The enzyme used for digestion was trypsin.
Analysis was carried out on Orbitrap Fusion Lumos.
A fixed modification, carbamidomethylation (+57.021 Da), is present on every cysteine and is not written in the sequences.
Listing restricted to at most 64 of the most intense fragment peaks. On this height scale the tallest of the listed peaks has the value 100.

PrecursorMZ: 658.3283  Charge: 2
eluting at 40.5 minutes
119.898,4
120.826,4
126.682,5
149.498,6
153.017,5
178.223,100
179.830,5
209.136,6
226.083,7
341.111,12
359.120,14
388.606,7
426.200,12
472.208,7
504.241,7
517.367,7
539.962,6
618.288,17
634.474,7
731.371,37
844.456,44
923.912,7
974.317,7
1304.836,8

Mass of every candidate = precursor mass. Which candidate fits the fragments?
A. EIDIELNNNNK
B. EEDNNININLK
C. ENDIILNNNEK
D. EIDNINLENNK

The peptide is ENDIILNNNEK (C). Matched b and y ions per candidate: 0 for A, 0 for B, 6 for C and 4 for D.

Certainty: secure, 99%
Ion assignments: 504.241 [y4+] | 618.288 [y5+] | 731.371 [y6+] | 844.456 [y7+] | 359.120 [b3+] | 472.208 [b4+] | 226.083 [b2-H2O+] | 341.111 [b3-H2O+]